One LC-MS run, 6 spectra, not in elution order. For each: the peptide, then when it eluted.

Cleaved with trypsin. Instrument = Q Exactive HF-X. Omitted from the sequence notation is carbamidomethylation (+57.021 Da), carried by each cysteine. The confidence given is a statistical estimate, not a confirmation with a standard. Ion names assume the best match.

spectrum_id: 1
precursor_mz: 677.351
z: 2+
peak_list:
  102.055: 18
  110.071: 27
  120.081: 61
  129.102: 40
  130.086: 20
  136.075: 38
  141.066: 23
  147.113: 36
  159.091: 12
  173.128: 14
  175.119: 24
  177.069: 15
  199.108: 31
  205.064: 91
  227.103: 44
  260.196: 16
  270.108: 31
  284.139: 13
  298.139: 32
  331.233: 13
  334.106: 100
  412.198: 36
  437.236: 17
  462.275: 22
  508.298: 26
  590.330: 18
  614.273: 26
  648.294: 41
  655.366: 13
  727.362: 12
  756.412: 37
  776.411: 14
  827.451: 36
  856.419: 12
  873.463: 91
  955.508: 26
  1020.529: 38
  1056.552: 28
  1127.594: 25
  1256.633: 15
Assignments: y1 +R = 175.119; y4 +PVH = 508.298; y5 +F = 655.366; y6 +T = 756.412; y7 +A = 827.451; y8 +Q = 955.508; y9 +T = 1056.552; y10 +A = 1127.594; y11 +E = 1256.633; b2 +PE = 227.103; b3 +A = 298.139; a2 = 199.108; imm E = 102.055; imm H = 110.071; imm F = 120.081
Candidate: PEATQATFPVHR, probability 99%
RT (min): 58.2

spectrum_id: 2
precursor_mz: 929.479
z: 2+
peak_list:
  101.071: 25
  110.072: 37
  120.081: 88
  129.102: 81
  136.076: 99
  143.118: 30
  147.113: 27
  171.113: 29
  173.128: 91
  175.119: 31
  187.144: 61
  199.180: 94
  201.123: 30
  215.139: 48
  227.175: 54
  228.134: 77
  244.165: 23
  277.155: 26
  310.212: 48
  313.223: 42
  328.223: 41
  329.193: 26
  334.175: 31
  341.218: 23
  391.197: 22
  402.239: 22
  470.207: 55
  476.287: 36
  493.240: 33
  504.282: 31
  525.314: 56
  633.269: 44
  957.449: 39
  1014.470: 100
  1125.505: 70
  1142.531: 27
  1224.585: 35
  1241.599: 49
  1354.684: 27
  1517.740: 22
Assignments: y1 +K = 147.113; y3 +CY = 470.207; y4 +Y = 633.269; y7 +PNL = 957.449; y8 +G = 1014.470; y9 +Q = 1142.531; y10 +V = 1241.599; y11 +L = 1354.684; y12 +Y = 1517.740; b2 +GL = 171.113; b3 +G = 228.134; b4 +L = 341.218; b5 +Y = 504.282; y1-18 = 129.102; y9-17 = 1125.505; a2 = 143.118; a4 = 313.223; a5 = 476.287; internal LY = 277.155; internal GLY = 334.175; internal NLY = 391.197; imm Q = 101.071; imm Y = 136.076
Candidate: GLGLYLVQGPNLYCYK, probability 99%
RT (min): 63.8

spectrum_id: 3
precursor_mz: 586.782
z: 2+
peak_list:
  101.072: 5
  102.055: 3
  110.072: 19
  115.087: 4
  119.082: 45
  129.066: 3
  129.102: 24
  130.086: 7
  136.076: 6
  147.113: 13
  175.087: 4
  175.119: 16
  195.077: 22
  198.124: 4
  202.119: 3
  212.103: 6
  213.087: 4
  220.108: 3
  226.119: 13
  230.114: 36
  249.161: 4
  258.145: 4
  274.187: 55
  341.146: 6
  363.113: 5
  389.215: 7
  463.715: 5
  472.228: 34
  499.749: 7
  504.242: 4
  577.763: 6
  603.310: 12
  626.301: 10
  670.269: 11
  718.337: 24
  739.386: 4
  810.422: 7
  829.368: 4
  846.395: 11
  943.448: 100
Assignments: y1 +R = 175.119; y2 +V = 274.187; y3 +D = 389.215; y4 +D = 504.242; y5 +V = 603.310; y6 +D = 718.337; y7 +Q = 846.395; y8 +P = 943.448; y8^2 = 472.228; b2 +TQ = 230.114; y7-17 = 829.368; y8-17^2 = 463.715; b2-18 = 212.103; b2-17 = 213.087; a2 = 202.119; internal QP-28 = 198.124; internal QP = 226.119; internal PQD = 341.146; internal PQDVDD = 670.269; imm Q = 101.072
Candidate: TQPQDVDDVR, probability 99%
RT (min): 16.8

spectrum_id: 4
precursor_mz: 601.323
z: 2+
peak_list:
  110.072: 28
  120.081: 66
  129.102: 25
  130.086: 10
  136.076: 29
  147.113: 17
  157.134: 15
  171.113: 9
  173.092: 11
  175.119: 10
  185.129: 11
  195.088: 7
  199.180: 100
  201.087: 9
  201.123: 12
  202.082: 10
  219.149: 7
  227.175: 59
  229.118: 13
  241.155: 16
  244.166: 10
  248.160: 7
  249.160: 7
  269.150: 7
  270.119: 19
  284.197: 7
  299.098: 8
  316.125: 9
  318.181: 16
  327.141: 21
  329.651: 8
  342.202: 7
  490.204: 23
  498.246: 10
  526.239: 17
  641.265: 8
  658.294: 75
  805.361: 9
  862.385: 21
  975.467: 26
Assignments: y2 +HN = 270.119; y3 +G = 327.141; y4 +Y = 490.204; y6 +PA = 658.294; y6^2 = 329.651; y7 +F = 805.361; y8 +G = 862.385; y9 +I = 975.467; b2 +LI = 227.175; y6-17 = 641.265; a2 = 199.180; internal IG = 171.113; internal GH = 195.088; internal IIG = 284.197; internal IGF = 318.181; internal PAYGH = 526.239; imm H = 110.072; imm F = 120.081; imm Y = 136.076
Candidate: LIIGFPAYGHN, probability 99%
RT (min): 54.5

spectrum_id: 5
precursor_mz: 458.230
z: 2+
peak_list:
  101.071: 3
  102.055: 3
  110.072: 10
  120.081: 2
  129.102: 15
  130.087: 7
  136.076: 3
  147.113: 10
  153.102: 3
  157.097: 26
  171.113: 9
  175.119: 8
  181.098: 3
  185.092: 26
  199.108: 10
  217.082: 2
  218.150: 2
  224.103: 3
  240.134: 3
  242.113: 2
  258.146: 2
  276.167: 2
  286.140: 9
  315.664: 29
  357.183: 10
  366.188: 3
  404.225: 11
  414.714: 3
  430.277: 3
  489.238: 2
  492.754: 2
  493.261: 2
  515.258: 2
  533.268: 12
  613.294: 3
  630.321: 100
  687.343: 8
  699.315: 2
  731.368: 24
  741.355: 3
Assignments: y1 +R = 175.119; y2 +T = 276.167; y3 +Q = 404.225; y4 +E = 533.268; y5 +P = 630.321; y5^2 = 315.664; y6 +T = 731.368; y6^2 = 366.188; y7^2 +P = 414.714; b2 +SP = 185.092; b3 +T = 286.140; y4-18 = 515.258; y5-17 = 613.294; y6-18^2 = 357.183; a2 = 157.097; a3 = 258.146; internal PT-28 = 171.113; internal PT-18 = 181.098; internal PT = 199.108; imm Q = 101.071; imm E = 102.055
Candidate: SPTPEQTR, probability 99%
RT (min): 15.8

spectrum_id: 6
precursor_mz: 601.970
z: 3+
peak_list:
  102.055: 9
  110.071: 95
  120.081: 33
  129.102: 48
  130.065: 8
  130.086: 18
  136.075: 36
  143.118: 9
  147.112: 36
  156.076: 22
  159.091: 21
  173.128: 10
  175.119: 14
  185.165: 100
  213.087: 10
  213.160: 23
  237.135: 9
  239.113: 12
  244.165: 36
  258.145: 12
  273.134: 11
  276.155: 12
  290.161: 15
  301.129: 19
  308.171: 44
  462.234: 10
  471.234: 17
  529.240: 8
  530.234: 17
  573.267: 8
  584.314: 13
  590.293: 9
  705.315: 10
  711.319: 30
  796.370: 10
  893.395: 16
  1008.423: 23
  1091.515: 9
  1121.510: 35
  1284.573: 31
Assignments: y1 +K = 147.112; y2 +E = 276.155; y3 +W = 462.234; y4 +Q = 590.293; y5 +D = 705.315; y7 +ST = 893.395; y8 +D = 1008.423; y9 +L = 1121.510; y10 +Y = 1284.573; y11^2 +H = 711.319; y13^2 +AV = 796.370; b2 +VI = 213.160; y1-18 = 129.102; y1-17 = 130.086; y2-18 = 258.145; y4-17 = 573.267; a2 = 185.165; internal VH = 237.135; internal HY-28 = 273.134; internal HY = 301.129; internal AVH = 308.171; internal AVHY = 471.234; internal HYLD = 529.240; imm E = 102.055; imm H = 110.071; imm Y = 136.075; imm W = 159.091
Candidate: VIAVHYLDSTDQWEK, probability 99%
RT (min): 41.0